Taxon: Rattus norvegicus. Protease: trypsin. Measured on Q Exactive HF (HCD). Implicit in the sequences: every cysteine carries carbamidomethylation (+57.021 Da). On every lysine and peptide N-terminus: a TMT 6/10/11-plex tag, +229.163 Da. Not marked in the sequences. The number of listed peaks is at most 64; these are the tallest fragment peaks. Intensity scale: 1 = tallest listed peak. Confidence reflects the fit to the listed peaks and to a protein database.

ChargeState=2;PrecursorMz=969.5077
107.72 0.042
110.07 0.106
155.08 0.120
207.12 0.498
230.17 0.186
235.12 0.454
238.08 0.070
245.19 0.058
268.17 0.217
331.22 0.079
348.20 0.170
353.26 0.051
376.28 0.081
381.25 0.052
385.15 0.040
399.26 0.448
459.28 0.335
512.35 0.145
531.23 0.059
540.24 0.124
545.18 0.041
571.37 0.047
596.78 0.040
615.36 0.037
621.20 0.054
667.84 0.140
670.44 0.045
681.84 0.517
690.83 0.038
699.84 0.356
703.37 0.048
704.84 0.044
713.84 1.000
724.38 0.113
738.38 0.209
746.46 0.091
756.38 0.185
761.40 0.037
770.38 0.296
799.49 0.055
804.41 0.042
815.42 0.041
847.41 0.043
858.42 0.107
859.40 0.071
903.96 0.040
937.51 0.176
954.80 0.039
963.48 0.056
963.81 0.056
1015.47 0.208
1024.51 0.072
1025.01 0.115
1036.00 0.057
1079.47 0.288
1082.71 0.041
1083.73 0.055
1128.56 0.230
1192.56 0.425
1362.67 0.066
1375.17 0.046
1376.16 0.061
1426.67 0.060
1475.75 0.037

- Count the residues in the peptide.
  The peptide has 15 residues.

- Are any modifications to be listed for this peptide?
  Yes. To be listed: oxidation on M4.

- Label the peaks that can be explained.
  245.19 is y(2) +LL, 399.26 is y(4) +PG, 512.35 is y(5) +L, 746.46 is y(7) +PH, 331.22 is b(1) +T, 459.28 is b(2) +Q, 703.37 is b(4) +PM(+15.99), 804.41 is b(5) +T, 1079.47 is b(7) +CD, 1192.56 is b(8) +L, 1426.67 is b(10) +PH, 713.84 is b(10)^2+, 770.38 is b(11)^2+ +L, 847.41 is b(13)^2+ +PG, 903.96 is b(14)^2+ +L, 381.25 is y(4)-18, 1015.47 is b(7)-64, 1128.56 is b(8)-64, 1362.67 is b(10)-64, 704.84 is b(10)-18^2+, 1475.75 is b(11)-64, 937.51 is p-64^2+, 268.17 is int. LPG, 348.20 is int. LPH, 615.36 is int. PHLPGL, 621.20 is int. PM(+15.99)TCD, 110.07 is imm. H, 230.17 is tag ion

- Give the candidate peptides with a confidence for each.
  TQPM(+15.99)TCDLPHLPGLL, probability 95%

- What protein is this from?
  Lutropin subunit beta (Lhb, P01230), residues 125 to 139; the same sequence is also encoded elsewhere (other genes: 1).

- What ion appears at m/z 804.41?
  mz=804.41; ion=b(5); description=the first 5 residues (TQPMT), charge 1+

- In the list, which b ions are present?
  b1, b2, b4, b5, b7, b8, b10, b11, b13 and b14.

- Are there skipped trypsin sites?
  No.